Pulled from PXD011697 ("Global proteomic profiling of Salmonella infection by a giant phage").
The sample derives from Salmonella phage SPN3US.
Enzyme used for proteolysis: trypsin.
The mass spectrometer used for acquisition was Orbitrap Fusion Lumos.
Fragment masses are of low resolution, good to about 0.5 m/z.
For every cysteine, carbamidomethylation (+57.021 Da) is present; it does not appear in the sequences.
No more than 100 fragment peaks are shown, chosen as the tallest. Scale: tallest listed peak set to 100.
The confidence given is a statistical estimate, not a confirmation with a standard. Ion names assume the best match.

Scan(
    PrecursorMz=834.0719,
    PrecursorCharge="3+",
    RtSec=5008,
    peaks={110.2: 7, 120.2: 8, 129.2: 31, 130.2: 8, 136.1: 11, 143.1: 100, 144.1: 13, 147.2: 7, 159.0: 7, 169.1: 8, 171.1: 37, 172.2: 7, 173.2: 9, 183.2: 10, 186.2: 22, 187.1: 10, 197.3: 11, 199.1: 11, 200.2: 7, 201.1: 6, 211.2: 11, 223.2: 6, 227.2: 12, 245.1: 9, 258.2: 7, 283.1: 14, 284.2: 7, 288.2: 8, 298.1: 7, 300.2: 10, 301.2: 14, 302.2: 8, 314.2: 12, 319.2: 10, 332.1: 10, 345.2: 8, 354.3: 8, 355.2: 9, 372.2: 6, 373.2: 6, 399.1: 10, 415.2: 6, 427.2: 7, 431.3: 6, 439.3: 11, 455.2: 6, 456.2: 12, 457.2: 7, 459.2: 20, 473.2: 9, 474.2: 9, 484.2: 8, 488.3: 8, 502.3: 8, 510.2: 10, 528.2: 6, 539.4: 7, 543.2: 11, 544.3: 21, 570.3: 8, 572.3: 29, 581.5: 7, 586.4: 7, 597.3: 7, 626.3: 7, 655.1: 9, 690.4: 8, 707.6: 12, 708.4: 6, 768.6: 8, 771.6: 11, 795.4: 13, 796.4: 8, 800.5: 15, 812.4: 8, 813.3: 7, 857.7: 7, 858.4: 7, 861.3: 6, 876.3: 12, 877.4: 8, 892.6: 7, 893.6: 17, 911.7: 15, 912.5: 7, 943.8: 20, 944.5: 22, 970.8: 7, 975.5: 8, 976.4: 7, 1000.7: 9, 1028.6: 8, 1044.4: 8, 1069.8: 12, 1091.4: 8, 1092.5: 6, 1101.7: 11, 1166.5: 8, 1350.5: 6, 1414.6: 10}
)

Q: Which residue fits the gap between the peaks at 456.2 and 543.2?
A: The observed gap, 87.0, agrees with the residue mass of serine (S), 87.0.

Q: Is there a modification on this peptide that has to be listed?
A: Yes: oxidation on M18.

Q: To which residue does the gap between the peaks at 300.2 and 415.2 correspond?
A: For a gap of 115.0, the match is aspartate (D), with residue mass 115.0.

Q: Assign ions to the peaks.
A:
a2 143.1
b2 171.1
y1-18 129.2
y15(3+) 572.3
b11(2+) 544.3
y17(2+) 943.8
y3-18 301.2
y4 456.2
y12(2+) 707.6
y7 876.3
y13(2+) 771.6
y5 543.2
y3 319.2
b3 300.2
y2-17 245.1
b5 502.3
y6 690.4
y8(2+) 488.3
b5-18 484.2
y8 975.5
y15(2+) 857.7
y1 147.2
H immonium 110.2
y7-18 858.4
W immonium 159.0
b6-18 597.3
b4 415.2

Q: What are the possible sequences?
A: GIEDSLTADGKPLLDVWM[+15.9949]SHGDK - confident

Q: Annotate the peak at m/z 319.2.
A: Peak at m/z 319.2, assigned y3: the last 3 residues (GDK), charge 1+.

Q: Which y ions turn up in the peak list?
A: y1, y3, y4, y5, y6, y7, y8, y12, y13, y15 and y17.

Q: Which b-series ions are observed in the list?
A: b2, b3, b4, b5 and b11.

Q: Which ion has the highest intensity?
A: The signal at m/z 143.1 is annotated a2: the first 2 residues (GI), charge 1+, minus CO.